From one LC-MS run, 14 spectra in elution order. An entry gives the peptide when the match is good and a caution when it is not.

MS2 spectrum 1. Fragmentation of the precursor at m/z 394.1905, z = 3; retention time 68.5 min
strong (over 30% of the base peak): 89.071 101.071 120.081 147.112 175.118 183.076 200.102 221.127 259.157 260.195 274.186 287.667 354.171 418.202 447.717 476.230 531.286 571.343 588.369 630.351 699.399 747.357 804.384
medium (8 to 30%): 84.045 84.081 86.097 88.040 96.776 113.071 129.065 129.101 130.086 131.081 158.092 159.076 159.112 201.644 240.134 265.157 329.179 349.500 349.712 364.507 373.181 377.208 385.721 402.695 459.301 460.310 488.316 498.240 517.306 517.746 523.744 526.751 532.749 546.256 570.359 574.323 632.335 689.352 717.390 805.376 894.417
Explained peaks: [(175.118, "y1"), (274.186, "y2"), (459.301, "y3"), (574.323, "y4"), (287.667, "y4++"), (689.352, "y5"), (804.384, "y6"), (402.695, "y6++"), (476.230, "y7++"), (526.751, "y8++"), (129.065, "b2"), (158.092, "y1-NH3"), (517.746, "y8-H2O++"), (546.256, "y9-H2O++"), (101.071, "a2"), (88.040, "imm. D"), (120.081, "imm. F")]
Call: AGTFDDDK[Carbamidomethyl]VR
Assignment confidence: 60%
Runners-up: AGTFD[Carbamidomethyl]DDKVR (5%)
Localization is not certain.

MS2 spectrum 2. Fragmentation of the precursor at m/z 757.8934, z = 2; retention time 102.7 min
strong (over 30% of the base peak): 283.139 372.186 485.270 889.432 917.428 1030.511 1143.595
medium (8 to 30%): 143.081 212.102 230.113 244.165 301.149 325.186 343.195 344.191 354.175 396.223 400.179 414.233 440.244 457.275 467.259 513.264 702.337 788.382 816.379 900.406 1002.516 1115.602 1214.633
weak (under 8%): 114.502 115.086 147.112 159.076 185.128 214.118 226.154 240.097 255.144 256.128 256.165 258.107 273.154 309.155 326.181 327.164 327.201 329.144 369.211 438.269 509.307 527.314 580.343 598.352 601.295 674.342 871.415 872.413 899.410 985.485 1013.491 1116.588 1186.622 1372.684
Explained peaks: [(147.112, "y1"), (244.165, "y2"), (601.295, "y5"), (702.337, "y6"), (816.379, "y7"), (917.428, "y8"), (1030.511, "y9"), (1143.595, "y10"), (1214.633, "y11"), (143.081, "b2"), (230.113, "b3"), (301.149, "b4"), (372.186, "b5"), (485.270, "b6"), (598.352, "b7"), (226.154, "y2-H2O"), (400.179, "y7-NH3++"), (899.410, "y8-H2O"), (900.406, "y8-NH3"), (1013.491, "y9-NH3"), (212.102, "b3-H2O"), (283.139, "b4-H2O"), (354.175, "b5-H2O"), (467.259, "b6-H2O"), (580.343, "b7-H2O"), (115.086, "a2"), (273.154, "a4"), (344.191, "a5"), (457.275, "a6"), (159.076, "AS internal"), (185.128, "AL internal"), (256.165, "AAL internal"), (343.195, "SAAL internal")]
Call: AASAALITNTNS[Formyl]QPK
Assignment confidence: 80%
Runners-up: none close

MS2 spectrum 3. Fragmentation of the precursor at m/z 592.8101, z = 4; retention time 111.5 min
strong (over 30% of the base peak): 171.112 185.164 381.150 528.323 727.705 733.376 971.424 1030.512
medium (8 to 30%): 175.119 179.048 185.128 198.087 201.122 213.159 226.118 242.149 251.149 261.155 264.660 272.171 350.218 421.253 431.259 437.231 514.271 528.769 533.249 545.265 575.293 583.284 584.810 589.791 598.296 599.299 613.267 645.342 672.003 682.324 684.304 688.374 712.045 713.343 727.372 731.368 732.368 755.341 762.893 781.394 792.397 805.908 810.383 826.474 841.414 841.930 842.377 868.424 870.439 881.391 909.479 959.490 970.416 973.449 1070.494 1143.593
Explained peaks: [(261.155, "y3"), (431.259, "y5"), (264.660, "y6++"), (1030.512, "y11"), (1143.593, "y12"), (805.908, "y17++"), (672.003, "y20+++"), (733.376, "y22+++"), (171.112, "b2"), (242.149, "b3"), (762.893, "b15++"), (870.439, "b17++")]
Call: AVAIM[Oxidation]K[Carbamidomethyl]ASATAHIGETNTPGLGGK
Assignment confidence: 70%
Runners-up: none close

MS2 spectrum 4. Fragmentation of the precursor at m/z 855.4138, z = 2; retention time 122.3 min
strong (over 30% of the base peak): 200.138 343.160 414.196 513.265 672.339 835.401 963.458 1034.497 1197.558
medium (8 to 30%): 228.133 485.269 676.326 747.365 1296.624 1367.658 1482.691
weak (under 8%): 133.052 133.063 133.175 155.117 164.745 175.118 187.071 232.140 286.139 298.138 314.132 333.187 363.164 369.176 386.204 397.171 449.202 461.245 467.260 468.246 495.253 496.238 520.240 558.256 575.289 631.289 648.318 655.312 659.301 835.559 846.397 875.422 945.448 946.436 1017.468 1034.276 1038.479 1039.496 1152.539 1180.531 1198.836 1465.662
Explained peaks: [(175.118, "y1"), (232.140, "y2"), (333.187, "y3"), (461.245, "y5"), (575.289, "y6"), (672.339, "y7"), (835.401, "y8"), (963.458, "y9"), (1034.497, "y10"), (1197.558, "y11"), (1296.624, "y12"), (1367.658, "y13"), (1482.691, "y14"), (228.133, "b2"), (343.160, "b3"), (414.196, "b4"), (513.265, "b5"), (676.326, "b6"), (747.365, "b7"), (875.422, "b8"), (1038.479, "b9"), (558.256, "y6-NH3"), (655.312, "y7-NH3"), (945.448, "y9-H2O"), (946.436, "y9-NH3"), (1017.468, "y10-NH3"), (1180.531, "y11-NH3"), (1465.662, "y14-NH3"), (495.253, "b5-H2O"), (200.138, "a2"), (386.204, "a4"), (485.269, "a5"), (187.071, "DA internal"), (286.139, "VDA internal"), (363.164, "YAQ internal"), (449.202, "DAVY internal")]
Call: [Carbamidomethyl]-AVDAVYAQYPNGATGR
Assignment confidence: 65%
Runners-up: none close

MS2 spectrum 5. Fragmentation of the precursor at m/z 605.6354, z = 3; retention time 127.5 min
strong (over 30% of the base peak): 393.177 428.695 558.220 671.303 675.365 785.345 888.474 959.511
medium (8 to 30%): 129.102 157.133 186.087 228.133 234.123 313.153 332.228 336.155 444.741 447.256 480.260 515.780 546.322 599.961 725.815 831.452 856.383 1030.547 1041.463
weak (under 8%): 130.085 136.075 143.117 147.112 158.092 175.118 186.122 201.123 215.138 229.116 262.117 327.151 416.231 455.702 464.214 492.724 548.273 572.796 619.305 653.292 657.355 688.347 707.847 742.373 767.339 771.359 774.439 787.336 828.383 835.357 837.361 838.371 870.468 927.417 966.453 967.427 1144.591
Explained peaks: [(147.112, "y1"), (332.228, "y3"), (447.256, "y4"), (546.322, "y5"), (675.365, "y6"), (774.439, "y7"), (831.452, "y8"), (416.231, "y8++"), (888.474, "y9"), (444.741, "y9++"), (959.511, "y10"), (480.260, "y10++"), (1030.547, "y11"), (515.780, "y11++"), (1144.591, "y12"), (572.796, "y12++"), (742.373, "y15++"), (558.220, "b5"), (671.303, "b6"), (785.345, "b7"), (856.383, "b8"), (927.417, "b9"), (1041.463, "b11"), (129.102, "y1-H2O"), (130.085, "y1-NH3"), (657.355, "y6-H2O"), (870.468, "y9-H2O"), (653.292, "b6-H2O"), (767.339, "b7-H2O"), (838.371, "b8-H2O"), (828.383, "a8"), (599.961, "precursor-NH3+++"), (158.092, "NA-CO internal"), (186.087, "NA internal"), (186.122, "GK internal"), (201.123, "ID-CO internal"), (228.133, "IN internal"), (229.116, "ID internal")]
Call: M[Oxidation]AIDE[Dehydrated]INAAGGVEVDGKK
Assignment confidence: 45%
Runners-up: M[Oxidation]AID[Dehydrated]EINAAGGVEVDGKK (40%)
Localization is not certain.

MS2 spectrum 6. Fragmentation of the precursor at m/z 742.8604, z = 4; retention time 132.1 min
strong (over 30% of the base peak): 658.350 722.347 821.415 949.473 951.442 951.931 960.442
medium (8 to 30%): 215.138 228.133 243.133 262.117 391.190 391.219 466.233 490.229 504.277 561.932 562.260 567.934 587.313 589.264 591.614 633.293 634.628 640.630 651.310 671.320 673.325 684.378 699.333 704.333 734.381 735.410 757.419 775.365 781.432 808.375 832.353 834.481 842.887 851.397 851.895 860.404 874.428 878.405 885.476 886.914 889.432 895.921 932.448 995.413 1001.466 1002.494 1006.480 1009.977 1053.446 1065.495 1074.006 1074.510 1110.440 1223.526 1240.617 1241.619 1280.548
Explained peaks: [(391.190, "y3"), (504.277, "y4"), (651.310, "y5"), (722.347, "y6"), (821.415, "b7"), (949.473, "b8"), (860.404, "b16++"), (895.921, "b17++"), (960.442, "b18++"), (640.630, "b18+++"), (1009.977, "b19++"), (1074.006, "b20++"), (587.313, "y5-CH4SO"), (658.350, "y6-CH4SO"), (704.333, "y6-H2O"), (757.419, "y7-CH4SO"), (885.476, "y8-CH4SO"), (932.448, "b8-NH3"), (1240.617, "b11-H2O"), (808.375, "b15-NH3++"), (851.397, "b16-H2O++"), (851.895, "b16-NH3++"), (886.914, "b17-H2O++"), (951.442, "b18-H2O++"), (951.931, "b18-NH3++"), (1001.466, "b19-NH3++"), (1065.495, "b20-NH3++"), (228.133, "IN internal"), (1074.510, "b20++ M+1"), (1241.619, "b11-H2O M+1")]
Call: QQLINSHQTHATDTGSAEVQVAM[Oxidation]LSER via the M+1 peak
Assignment confidence: 80%
Runners-up: QQLINTHQTHGTDTGSAEVQVAM[Oxidation]LSER via the M+1 peak (10%)
More than one sequence is compatible with the scan.

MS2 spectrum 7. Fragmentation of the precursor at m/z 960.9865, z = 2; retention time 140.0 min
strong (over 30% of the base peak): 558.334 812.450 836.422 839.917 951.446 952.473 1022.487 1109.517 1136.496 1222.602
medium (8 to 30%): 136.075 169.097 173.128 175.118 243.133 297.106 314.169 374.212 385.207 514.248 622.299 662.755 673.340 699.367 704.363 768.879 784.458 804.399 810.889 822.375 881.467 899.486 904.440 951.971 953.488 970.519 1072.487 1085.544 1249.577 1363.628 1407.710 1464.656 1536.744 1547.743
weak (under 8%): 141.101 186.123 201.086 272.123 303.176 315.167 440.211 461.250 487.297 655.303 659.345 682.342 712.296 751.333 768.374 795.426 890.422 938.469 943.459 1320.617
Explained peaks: [(175.118, "y1"), (303.176, "y2"), (374.212, "y3"), (487.297, "y4"), (558.334, "y5"), (836.422, "y7"), (1407.710, "y12"), (704.363, "y12++"), (1536.744, "y13"), (768.879, "y13++"), (804.399, "y14++"), (839.917, "y15++"), (904.440, "y16++"), (243.133, "b2"), (314.169, "b3"), (385.207, "b4"), (514.248, "b5"), (1085.544, "b10"), (1363.628, "b12"), (1547.743, "b14"), (682.342, "b6-H2O"), (795.426, "b7-H2O"), (953.488, "b9-H2O"), (951.971, "precursor-H2O++"), (952.473, "precursor-NH3++"), (201.086, "EA internal"), (272.123, "EAA internal"), (136.075, "imm. Y")]
Call: LEAAEK[Carboxymethyl]LSANYDAIAQR
Assignment confidence: 75%
Runners-up: none close

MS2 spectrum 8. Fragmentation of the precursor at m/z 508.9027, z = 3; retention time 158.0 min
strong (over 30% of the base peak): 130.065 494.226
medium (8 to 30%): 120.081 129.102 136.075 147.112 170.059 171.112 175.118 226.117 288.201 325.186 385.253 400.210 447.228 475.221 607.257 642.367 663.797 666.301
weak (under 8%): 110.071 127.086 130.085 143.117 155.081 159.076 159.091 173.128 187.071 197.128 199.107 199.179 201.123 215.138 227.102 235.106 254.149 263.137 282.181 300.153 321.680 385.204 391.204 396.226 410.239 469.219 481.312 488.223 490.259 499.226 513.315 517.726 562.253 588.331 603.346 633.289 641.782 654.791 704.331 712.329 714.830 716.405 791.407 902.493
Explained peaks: [(175.118, "y1"), (447.228, "y4"), (562.253, "y5"), (633.289, "y6"), (704.331, "y7"), (607.257, "y12++"), (663.797, "y13++"), (712.329, "y14++"), (475.221, "y14+++"), (199.107, "b2"), (654.791, "y13-H2O++"), (171.112, "a2")]
Call: TPLTEAVAAADSQGR with a calcium ion in place of two protons (+37.947 Da) (unlocalised)
Assignment confidence: 40%
Runners-up: none close

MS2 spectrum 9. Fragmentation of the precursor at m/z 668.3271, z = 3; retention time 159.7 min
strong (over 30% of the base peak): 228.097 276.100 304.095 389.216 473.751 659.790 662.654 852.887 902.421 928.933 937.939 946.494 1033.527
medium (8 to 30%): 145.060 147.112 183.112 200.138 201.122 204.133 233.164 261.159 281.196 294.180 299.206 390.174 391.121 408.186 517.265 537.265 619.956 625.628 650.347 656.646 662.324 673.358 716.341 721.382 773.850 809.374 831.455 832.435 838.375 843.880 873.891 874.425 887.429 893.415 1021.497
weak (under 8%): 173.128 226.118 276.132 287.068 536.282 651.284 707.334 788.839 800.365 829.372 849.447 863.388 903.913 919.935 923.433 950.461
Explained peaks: no ion series assigned
Call: not identified

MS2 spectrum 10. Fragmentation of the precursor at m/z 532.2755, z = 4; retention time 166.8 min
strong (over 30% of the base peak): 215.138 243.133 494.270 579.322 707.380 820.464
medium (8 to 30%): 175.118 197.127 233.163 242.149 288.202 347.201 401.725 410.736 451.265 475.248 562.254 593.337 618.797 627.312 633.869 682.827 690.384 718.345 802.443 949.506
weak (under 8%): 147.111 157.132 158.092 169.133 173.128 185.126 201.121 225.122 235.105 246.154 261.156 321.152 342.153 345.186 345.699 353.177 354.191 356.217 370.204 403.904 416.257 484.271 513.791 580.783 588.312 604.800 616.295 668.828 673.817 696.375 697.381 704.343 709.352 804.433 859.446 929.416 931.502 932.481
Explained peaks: [(175.118, "y1"), (246.154, "y2"), (347.201, "y3"), (494.270, "y4"), (593.337, "y5"), (690.384, "y6"), (345.699, "y6++"), (342.153, "b3"), (929.416, "b8"), (562.254, "b10++"), (618.797, "b11++"), (682.827, "b12++"), (718.345, "b13++"), (627.312, "b17+++"), (158.092, "y1-NH3"), (673.817, "b12-H2O++"), (370.204, "GLQA internal")]
Call: FGHC[Carbamidomethyl]SLNIHGLQAPVFTAR via the M+1 peak
Assignment confidence: 99%
Runners-up: none close

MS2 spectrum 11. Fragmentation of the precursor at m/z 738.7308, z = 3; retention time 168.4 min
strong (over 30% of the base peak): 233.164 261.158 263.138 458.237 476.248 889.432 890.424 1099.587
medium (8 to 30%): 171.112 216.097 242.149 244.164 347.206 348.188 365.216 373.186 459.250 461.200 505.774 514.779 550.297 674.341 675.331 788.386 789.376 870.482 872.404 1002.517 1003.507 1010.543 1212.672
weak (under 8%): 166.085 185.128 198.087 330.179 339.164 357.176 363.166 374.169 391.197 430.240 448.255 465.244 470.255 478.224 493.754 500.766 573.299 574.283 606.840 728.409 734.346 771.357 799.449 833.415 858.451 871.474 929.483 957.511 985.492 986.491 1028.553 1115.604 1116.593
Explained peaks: [(244.164, "y2"), (459.250, "y4"), (573.299, "y5"), (674.341, "y6"), (788.386, "y7"), (889.432, "y8"), (1002.517, "y9"), (1115.604, "y10"), (171.112, "b2"), (242.149, "b3"), (728.409, "b6"), (799.449, "b7"), (870.482, "b8"), (957.511, "b9"), (1028.553, "b10"), (514.779, "b10++"), (1099.587, "b11"), (550.297, "b11++"), (1212.672, "b12"), (606.840, "b12++"), (771.357, "y7-NH3"), (872.404, "y8-NH3"), (985.492, "y9-NH3"), (470.255, "b9-H2O++"), (1010.543, "b10-H2O"), (505.774, "b10-H2O++"), (986.491, "y9-NH3 M+1")]
Call: AVAIMK[Glutaryl]AASAALITNTNSQPK
Assignment confidence: 70%
Runners-up: none close

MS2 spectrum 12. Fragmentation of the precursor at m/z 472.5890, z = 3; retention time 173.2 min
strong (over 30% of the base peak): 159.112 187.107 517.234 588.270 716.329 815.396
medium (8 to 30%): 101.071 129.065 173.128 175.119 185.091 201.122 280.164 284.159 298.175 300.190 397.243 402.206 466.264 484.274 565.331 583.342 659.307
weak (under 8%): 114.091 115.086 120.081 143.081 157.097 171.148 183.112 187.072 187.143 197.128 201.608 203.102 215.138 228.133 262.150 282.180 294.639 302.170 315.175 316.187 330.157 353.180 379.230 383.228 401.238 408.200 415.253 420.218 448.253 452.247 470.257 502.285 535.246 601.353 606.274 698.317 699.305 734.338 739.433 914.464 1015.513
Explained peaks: no ion series assigned
Call: unknown

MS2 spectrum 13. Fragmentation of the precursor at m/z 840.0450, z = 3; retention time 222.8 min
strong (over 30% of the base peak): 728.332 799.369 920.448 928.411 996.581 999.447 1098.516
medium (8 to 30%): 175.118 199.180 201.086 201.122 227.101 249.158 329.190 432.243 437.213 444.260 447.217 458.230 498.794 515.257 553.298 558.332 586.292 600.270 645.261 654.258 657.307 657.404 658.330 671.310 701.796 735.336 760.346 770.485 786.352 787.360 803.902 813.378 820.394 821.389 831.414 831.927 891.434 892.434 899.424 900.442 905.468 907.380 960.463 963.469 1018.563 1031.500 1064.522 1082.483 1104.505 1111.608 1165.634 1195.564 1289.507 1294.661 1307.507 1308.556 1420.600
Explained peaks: [(175.118, "y1"), (437.213, "y3"), (600.270, "y4"), (671.310, "y5"), (728.332, "y6"), (799.369, "y7"), (928.411, "y8"), (999.447, "y9"), (1098.516, "y10"), (1307.507, "b11"), (654.258, "b11++"), (1420.600, "b12"), (760.346, "b13++"), (1289.507, "b11-H2O"), (645.261, "b11-H2O++"), (701.796, "b12-H2O++"), (201.086, "AE internal")]
Call: K[Glutaryl]METTQGDC[Carbamidomethyl]AALVAEAGAYFDR
Assignment confidence: 35%
Runners-up: none close

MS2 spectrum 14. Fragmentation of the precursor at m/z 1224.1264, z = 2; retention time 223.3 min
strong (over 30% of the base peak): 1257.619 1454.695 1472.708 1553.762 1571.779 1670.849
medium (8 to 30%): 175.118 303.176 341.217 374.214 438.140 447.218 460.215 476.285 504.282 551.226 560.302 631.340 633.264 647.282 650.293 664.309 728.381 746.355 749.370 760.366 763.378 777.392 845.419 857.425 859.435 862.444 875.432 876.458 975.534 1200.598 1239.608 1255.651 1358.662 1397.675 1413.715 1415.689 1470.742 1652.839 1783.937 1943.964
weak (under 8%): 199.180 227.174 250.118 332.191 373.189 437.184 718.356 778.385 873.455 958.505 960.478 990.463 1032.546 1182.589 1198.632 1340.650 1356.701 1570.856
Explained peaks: [(175.118, "y1"), (303.176, "y3"), (374.214, "y4"), (875.432, "y8"), (990.463, "y9"), (1200.598, "y11"), (1257.619, "y12"), (1358.662, "y13"), (1415.689, "y14"), (1472.708, "y15"), (1571.779, "y16"), (1670.849, "y17"), (1783.937, "y18"), (1943.964, "y19"), (227.174, "b2"), (341.217, "b3"), (504.282, "b4"), (664.309, "b5"), (777.392, "b6"), (876.458, "b7"), (975.534, "b8"), (1032.546, "b9"), (857.425, "y8-H2O"), (1182.589, "y11-H2O"), (1239.608, "y12-H2O"), (1340.650, "y13-H2O"), (1397.675, "y14-H2O"), (1454.695, "y15-H2O"), (1553.762, "y16-H2O"), (1652.839, "y17-H2O"), (647.282, "b5-NH3"), (760.366, "b6-NH3"), (859.435, "b7-NH3"), (958.505, "b8-NH3"), (199.180, "a2"), (476.285, "a4"), (373.189, "C[Carbamidomethyl]LV internal"), (437.184, "YC[Carbamidomethyl]L internal"), (438.140, "NYC[Carbamidomethyl] internal"), (551.226, "INYC[Carbamidomethyl] internal")]
Call: LINYC[Carbamidomethyl]LVVGGTGPLDEW[Oxidation]GIAGAR
Assignment confidence: 70%
Runners-up: none close

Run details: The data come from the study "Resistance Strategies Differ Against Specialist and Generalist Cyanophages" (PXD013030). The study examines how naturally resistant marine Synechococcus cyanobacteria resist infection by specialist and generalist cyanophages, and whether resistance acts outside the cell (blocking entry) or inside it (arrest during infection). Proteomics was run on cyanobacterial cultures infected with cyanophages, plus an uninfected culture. Recorded for this sample: organism: Synechococcus; treatment: cyanophage infection. The proteins underwent trypsin digestion. Mass spectrometer: Q Exactive. Fragmentation method: HCD.